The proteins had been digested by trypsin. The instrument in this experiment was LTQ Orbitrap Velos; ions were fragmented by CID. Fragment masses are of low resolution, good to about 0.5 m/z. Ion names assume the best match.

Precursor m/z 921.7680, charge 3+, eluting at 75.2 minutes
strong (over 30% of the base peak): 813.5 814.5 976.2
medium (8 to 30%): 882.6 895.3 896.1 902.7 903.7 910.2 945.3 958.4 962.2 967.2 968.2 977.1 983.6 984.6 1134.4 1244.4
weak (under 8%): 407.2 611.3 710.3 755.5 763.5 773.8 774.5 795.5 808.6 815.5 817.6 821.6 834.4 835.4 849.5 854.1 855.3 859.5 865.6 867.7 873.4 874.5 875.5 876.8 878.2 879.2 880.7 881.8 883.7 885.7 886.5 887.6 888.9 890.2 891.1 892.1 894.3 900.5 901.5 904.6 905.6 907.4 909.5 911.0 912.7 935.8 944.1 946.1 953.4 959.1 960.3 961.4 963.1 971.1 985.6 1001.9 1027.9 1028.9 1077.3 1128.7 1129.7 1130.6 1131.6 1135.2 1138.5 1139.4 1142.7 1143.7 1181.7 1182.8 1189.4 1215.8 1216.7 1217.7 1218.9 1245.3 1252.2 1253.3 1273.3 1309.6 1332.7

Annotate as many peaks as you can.
y8: 813.5
b17^2+: 976.2
y8 iso1: 814.5
y10: 983.6
b17-18^2+: 967.2
y18-18^2+: 962.2
y17^2+: 902.7
y23^2+: 1244.4
y10 iso1: 984.6
b16-18^2+: 910.2
y21^2+: 1134.4
y11: 1130.6
y11 iso1: 1131.6
y13: 1332.7
b6: 710.3
b5: 611.3

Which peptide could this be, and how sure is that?
- M(ox)EGYNVLHPMGWDSFGLPAENAAIK (0.99)